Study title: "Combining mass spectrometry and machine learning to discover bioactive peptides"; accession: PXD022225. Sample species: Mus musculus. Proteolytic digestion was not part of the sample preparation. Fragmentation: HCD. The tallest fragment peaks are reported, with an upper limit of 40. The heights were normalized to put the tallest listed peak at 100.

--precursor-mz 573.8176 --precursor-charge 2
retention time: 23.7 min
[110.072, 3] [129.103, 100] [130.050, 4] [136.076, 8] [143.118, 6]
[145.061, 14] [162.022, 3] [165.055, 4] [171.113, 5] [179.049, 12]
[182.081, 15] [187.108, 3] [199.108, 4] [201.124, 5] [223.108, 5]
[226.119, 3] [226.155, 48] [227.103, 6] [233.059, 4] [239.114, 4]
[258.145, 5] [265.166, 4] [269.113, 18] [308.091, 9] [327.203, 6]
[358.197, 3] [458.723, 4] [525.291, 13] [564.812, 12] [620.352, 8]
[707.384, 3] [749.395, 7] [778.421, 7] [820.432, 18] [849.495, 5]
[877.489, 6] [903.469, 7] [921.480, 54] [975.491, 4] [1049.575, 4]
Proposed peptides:
- PKTAENFRAL, confident, 99%
Modifications: none
Chemical formula: C51H83N15O15
Calculated mass: 1145.6193 Da
Assignments:
226.155 → b_2
327.203 → b_3
525.291 → y_9++
564.812 → p-H2O++
620.352 → y_5
749.395 → y_6
820.432 → y_7
903.469 → y_8-H2O
921.480 → y_8
1049.575 → y_9